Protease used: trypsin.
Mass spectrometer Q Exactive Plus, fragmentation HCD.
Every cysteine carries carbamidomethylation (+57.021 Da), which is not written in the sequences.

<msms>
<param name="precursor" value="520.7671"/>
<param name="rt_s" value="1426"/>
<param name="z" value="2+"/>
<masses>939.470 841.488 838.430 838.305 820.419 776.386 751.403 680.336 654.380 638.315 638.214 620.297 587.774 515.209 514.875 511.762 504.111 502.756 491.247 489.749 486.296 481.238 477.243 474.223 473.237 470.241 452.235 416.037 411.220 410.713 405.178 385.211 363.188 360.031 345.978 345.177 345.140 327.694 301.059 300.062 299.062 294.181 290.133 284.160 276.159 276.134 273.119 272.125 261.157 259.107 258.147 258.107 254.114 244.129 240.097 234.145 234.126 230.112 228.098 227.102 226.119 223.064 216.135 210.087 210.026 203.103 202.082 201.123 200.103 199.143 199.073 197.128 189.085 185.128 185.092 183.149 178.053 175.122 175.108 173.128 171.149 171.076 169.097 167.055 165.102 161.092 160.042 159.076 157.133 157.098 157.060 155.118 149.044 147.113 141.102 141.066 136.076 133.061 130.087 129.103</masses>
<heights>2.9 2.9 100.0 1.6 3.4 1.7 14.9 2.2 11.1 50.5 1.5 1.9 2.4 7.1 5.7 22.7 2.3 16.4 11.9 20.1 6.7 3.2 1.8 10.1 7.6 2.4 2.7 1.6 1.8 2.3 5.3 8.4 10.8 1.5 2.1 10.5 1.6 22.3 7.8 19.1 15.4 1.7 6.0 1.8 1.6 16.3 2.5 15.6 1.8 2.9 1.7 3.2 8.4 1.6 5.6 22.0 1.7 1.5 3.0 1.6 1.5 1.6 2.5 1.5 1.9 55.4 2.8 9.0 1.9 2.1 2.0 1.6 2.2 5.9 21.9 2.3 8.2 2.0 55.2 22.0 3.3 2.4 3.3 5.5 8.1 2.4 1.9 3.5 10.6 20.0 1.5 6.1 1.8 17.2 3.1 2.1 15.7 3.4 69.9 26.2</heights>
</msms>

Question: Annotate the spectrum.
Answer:
- y1, 147.113
- y2, 234.145
- y3, 363.188
- y4, 491.247
- y5, 638.315
- y6, 751.403
- y7, 838.430
- y8^2, 470.241
- b2, 203.103
- b3, 290.133
- y1-H2O, 129.103
- y1-NH3, 130.087
- y2-H2O, 216.135
- y3-H2O, 345.177
- y4-H2O, 473.237
- y4-NH3, 474.223
- y7-H2O, 820.419
- y7-H2O^2, 410.713
- b2-H2O, 185.092
- b3-H2O, 272.125
- b4-H2O, 385.211
- a2, 175.108
- prec-H2O^2, 511.762
- internal TS-CO, 161.092
- internal TS-H2O, 171.076
- internal SI-CO, 173.128
- internal TS, 189.085
- internal SI, 201.123
- internal QE-CO, 230.112
- internal QE-H2O, 240.097
- internal QE, 258.107
- internal FQ, 276.134
- internal QES, 345.140
- internal FQE, 405.178

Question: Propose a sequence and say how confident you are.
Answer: TTSIFQESK
Confidence: 99%
Other candidates: n/a

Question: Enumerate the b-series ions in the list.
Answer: b2 and b3.